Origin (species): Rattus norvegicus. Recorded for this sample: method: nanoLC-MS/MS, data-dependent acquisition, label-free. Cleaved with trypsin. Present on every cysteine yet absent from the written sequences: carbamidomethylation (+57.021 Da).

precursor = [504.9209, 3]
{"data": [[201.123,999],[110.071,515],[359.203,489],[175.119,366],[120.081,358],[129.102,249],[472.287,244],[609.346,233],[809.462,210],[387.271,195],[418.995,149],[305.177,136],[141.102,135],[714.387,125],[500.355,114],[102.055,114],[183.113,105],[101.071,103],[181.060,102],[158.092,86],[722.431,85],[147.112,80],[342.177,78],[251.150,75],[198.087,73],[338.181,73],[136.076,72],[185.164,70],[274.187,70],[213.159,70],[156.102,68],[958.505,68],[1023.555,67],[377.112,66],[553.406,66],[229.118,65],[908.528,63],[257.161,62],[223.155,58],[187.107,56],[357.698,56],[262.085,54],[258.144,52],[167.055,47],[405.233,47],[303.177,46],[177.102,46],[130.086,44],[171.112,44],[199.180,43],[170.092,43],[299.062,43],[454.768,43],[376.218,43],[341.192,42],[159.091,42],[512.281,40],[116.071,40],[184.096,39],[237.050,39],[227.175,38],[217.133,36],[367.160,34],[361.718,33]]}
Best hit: DLNM[Oxidation]DVSLHLPSR (99%)
Modified residues: oxidation on M4
Elemental formula: C63H105N19O22S
Monoisotopic mass: 1511.7402 Da
Mass error: +0.4 ppm
Matched intensity: 57%
Species: Rattus norvegicus
Observed mass: 1511.741 Da
Residues the ladder does not order: D1-L2, N3-M4, P11-S12
Explained peaks: [(175.119, "y_1 +R"), (359.203, "y_3 +PS"), (472.287, "y_4 +L"), (609.346, "y_5 +H"), (305.177, "y_5++"), (722.431, "y_6 +L"), (361.718, "y_6++"), (809.462, "y_7 +S"), (405.233, "y_7++"), (908.528, "y_8 +V"), (454.768, "y_8++"), (1023.555, "y_9 +D"), (512.281, "y_9++"), (229.118, "b_2 +DL"), (158.092, "y_1-NH3"), (341.192, "y_3-H2O"), (342.177, "y_3-NH3"), (201.123, "a_2"), (187.107, "int VS"), (223.155, "int LH-CO"), (251.150, "int LH"), (262.085, "int NM[Oxidation]"), (338.181, "int SLH"), (377.112, "int NM[Oxidation]D"), (110.071, "immonium H")]